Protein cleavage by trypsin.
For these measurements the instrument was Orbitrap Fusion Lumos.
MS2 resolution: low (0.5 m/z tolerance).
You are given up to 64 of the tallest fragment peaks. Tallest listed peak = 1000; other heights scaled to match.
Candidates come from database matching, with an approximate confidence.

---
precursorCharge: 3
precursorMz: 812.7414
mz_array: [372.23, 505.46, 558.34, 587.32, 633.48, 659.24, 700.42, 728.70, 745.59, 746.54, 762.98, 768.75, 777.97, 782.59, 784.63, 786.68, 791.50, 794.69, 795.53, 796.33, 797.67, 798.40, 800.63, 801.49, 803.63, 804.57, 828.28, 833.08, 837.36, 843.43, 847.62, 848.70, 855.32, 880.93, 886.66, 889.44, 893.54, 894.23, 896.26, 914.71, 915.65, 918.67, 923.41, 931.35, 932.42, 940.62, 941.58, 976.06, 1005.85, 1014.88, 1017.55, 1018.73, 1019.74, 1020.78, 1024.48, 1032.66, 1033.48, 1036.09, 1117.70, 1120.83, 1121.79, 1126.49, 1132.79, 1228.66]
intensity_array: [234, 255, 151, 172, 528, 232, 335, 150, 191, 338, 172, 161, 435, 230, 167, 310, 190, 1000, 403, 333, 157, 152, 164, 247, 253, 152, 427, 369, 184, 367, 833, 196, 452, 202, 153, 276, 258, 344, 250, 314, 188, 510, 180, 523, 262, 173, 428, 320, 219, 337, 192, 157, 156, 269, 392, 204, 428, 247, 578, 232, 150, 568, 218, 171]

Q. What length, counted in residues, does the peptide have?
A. Its length is 23 residues.

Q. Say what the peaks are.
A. 505.46 (y4), 633.48 (y5), 746.54 (y6), 847.62 (y7), 918.67 (y8), 1120.83 (y10), 1033.48 (y20²⁺), 1126.49 (y21²⁺), 558.34 (b5), 700.42 (b7), 914.71 (b9), 659.24 (b13²⁺), 1024.48 (b20²⁺), 786.68 (b16-H2O²⁺), 886.66 (a9), 848.70 (y7 isotope), 915.65 (b9 isotope), 1121.79 (y10 isotope)

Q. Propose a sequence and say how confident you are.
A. NAWSVAAITSAIMTTATIQDNEK
Posterior probability: 99%

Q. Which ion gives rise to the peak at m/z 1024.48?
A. m/z 1024.48 represents b20²⁺, namely the first 20 residues (NAWSVAAITSAIMTTATIQD), charge 2+.